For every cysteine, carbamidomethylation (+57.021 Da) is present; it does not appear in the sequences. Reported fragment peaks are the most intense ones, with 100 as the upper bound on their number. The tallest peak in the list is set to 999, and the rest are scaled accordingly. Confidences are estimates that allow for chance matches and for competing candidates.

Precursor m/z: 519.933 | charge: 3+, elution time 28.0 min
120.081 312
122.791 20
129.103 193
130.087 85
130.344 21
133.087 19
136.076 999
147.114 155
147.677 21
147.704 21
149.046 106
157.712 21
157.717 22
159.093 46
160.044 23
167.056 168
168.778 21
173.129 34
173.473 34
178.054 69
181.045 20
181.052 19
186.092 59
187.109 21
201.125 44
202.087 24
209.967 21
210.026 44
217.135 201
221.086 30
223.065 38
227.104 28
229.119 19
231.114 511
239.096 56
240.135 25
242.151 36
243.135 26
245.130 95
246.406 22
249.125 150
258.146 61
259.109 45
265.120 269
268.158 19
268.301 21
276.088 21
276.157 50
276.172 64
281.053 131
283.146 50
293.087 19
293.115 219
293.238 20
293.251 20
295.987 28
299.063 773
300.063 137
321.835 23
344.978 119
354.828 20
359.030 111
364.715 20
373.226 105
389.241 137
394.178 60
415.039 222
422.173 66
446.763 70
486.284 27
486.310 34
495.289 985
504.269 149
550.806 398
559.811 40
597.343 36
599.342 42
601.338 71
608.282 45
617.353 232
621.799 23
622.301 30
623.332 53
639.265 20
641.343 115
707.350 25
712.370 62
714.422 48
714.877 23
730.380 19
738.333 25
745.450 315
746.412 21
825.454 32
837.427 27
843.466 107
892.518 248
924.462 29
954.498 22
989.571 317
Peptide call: EFYEPFKIDLEK
Probability correct: 0.99
Mods: none | Elemental formula: C75H108N14O22 | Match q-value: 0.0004
Identified fragments:
136.076,Imm-Y
495.289,y8 2+
550.806,y9-H2O 2+
989.571,y8
745.450,y6
120.081,Imm-F
265.120,internal YE-CO
892.518,y7
617.353,y5
293.115,internal YE
217.135,internal PF-CO
129.103,y1-H2O
147.114,y1
249.125,a2
504.269,y4
389.241,y3
641.343,y10 2+
373.226,y6 2+
245.130,internal PF
130.087,y1-NH3
601.338,internal PFKID
446.763,y7 2+
422.173,b3-H2O
276.172,internal FK
258.146,y2-H2O
276.157,y2
714.422,internal PFKIDL
259.109,b2-H2O
201.125,internal ID-CO
599.342,y5-H2O
559.811,y9 2+
486.310,internal PFKI
227.104,internal EP
486.284,y8-H2O 2+
243.135,internal LE
714.877,y11 2+
364.715,y6-NH3 2+
229.119,internal ID

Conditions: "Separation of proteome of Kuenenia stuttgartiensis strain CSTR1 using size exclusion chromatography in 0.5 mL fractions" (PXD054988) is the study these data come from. Material from Candidatus Kuenenia stuttgartensis was analysed. Sample details: run type: fraction series; strain: CSTR1; material: cell extract; extract: size exclusion fraction F4 (0.5 mL); fraction: F4. The digesting enzyme was trypsin. Fragmentation by HCD; spectra measured on Orbitrap Fusion.